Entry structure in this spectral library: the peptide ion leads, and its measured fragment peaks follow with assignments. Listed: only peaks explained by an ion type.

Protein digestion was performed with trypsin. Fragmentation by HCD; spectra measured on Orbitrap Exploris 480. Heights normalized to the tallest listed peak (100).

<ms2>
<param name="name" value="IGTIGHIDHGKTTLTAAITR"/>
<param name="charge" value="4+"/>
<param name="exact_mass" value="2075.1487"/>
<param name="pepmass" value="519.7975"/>
<mz>110.072 143.119 171.115 175.121 254.153 276.169 389.252 460.293 531.325 632.378 635.370 655.030 657.363 745.463 749.419 846.501 947.553</mz>
<RelativeIntensity>17.8 32.5 21.1 23.7 14.6 24.3 25.9 64.5 79.4 100.0 32.8 50.1 15.4 35.2 21.4 55.7 39.9</RelativeIntensity>
<ann>"imm(H)" "a2" "b2" "y1" "b3-H2O" "y2" "y3" "y4" "y5" "y6" "y12++" "y19+++" "b13-H2O++" "y7" "y14++" "y8" "y9"</ann>
</ms2>
Assignment confidence: 99%

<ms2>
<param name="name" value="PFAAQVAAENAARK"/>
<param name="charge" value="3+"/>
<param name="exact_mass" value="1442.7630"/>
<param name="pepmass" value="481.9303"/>
<mz>101.072 102.056 115.088 120.082 129.103 143.083 147.114 200.104 217.135 219.115 245.131 280.171 316.168 380.214 387.206 445.290 515.266 559.336 564.814 600.333 614.332 688.376 742.392 759.413 830.454 929.519</mz>
<RelativeIntensity>22.3 21.4 25.9 26.0 40.7 20.3 13.2 14.3 52.8 18.2 22.6 19.1 27.5 13.3 29.4 22.1 91.1 61.8 19.0 30.6 57.6 55.9 21.0 100.0 81.5 31.4</RelativeIntensity>
<ann>"imm(Q)" "imm(E)" "internal AA-CO" "imm(F)" "y1-H2O" "internal AA" "y1" "internal AQ" "a2" "internal FA" "b2" "y5++" "b3" "y7++" "b4" "y4" "b5" "y5" "y11++" "y12++" "b6" "y6" "y7-NH3" "y7" "y8" "y9"</ann>
</ms2>
Assignment confidence: 99%

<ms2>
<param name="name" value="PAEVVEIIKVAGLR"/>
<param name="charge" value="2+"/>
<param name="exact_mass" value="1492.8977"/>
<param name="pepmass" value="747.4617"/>
<mz>141.103 169.098 175.120 201.088 201.125 229.120 242.150 270.147 298.141 300.156 369.214 397.210 416.264 457.233 468.286 496.277 499.825 500.326 515.333 549.357 598.893 625.322 643.431 654.414 663.416 698.935 699.437 738.414 756.513 869.602 998.644 1097.710 1196.780 1325.830</mz>
<RelativeIntensity>19.8 37.9 11.0 4.1 4.3 11.3 2.7 4.8 100.0 7.5 24.2 79.3 14.7 5.1 11.3 28.7 4.6 5.0 26.2 11.4 12.9 35.2 44.0 3.7 16.6 11.7 19.0 22.6 51.7 46.4 89.5 88.7 28.7 13.9</RelativeIntensity>
<ann>"a2" "b2" "y1" "internal AE" "internal EV-CO" "internal EV" "internal AGL" "a3" "b3" "internal AEV" "a4" "b4" "y4" "internal EVVE" "a5" "b5" "y9++" "y9++ iso1" "y5" "y10++" "y11++" "b6" "y6" "y12-H2O++" "y12++" "y13++" "y13++ iso1" "b7" "y7" "y8" "y9" "y10" "y11" "y12"</ann>
</ms2>
Assignment confidence: 99%